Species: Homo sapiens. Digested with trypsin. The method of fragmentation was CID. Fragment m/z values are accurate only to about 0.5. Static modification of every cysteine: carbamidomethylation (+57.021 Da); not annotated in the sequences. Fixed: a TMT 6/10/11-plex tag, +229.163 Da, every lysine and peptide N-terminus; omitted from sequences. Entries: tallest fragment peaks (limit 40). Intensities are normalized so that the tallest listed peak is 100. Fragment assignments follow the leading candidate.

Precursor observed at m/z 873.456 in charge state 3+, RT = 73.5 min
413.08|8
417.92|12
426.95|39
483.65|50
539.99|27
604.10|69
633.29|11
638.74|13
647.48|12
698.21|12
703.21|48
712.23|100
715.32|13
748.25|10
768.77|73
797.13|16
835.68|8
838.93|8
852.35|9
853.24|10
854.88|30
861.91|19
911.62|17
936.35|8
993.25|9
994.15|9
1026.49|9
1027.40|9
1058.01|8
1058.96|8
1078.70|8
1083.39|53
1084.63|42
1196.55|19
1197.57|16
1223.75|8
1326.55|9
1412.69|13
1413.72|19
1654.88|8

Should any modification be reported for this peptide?
No modification to report.

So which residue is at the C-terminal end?
Arginine, symbol R.

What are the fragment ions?
633.29: y5
748.25: y6 +D
911.62: y7 +Y
1026.49: y8 +D
1083.39: y9 +G
1196.55: y10 +I
1412.69: y12 +SE
715.32: b5
852.35: b6 +H
426.95: b6^2+
483.65: b7^2+ +L
1078.70: b8 +L
539.99: b8^2+
604.10: b9^2+ +Q
647.48: b10^2+ +S
712.23: b11^2+ +E
768.77: b12^2+ +I
797.13: b13^2+ +G
854.88: b14^2+ +D
936.35: b15^2+ +Y
993.25: b16^2+ +D
1058.01: b17^2+ +E
703.21: b11-H2O^2+
638.74: b10-H2O^2+ or b10-NH3^2+
1197.57: y10 M+1

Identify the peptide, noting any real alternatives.
1. ALLTSHLLQSEIGDYDETLDR - 0.99